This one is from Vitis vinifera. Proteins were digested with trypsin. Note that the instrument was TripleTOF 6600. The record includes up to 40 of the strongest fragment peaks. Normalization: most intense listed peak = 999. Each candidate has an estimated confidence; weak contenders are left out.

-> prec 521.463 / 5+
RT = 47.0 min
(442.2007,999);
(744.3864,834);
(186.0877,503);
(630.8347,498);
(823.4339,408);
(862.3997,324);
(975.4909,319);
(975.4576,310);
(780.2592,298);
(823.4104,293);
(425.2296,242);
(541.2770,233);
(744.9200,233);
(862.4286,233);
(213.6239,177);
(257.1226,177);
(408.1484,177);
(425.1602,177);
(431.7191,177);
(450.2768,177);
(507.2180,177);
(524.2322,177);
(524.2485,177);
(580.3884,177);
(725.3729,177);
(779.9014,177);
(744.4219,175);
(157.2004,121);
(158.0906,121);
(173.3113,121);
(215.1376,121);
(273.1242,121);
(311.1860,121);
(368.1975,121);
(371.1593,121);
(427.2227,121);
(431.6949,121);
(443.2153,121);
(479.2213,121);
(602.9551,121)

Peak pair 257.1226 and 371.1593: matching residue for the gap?
The distance between the peaks is 114.0367, which fits the residue mass of asparagine (N), 114.0429.

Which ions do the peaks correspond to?
ion	m/z
y_3 +KFR	450.2768
y_6 +HC[Carbamidomethyl]D	862.3997
y_6^2	431.6949
y_7 +L	975.4909
y_10^2 +TAI	630.8347
y_13^2 +GGL	744.3864
y_14^2 +A	779.9014
y_15^2 +S	823.4339
y_18^2 +SGC[Carbamidomethyl]	975.4576
b_2 +NA	186.0877
b_3 +A	257.1226
b_4 +N	371.1593
b_5 +A	442.2007
b_6 +V	541.2770
y_7-H2O^2	479.2213
b_5-NH3	425.1602
b_6-NH3	524.2485
a_2	158.0906
internal LT	215.1376

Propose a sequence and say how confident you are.
NAANAVLSGC[Carbamidomethyl]SAGGLTAILHC[Carbamidomethyl]DKFR
Confidence in the match: 99%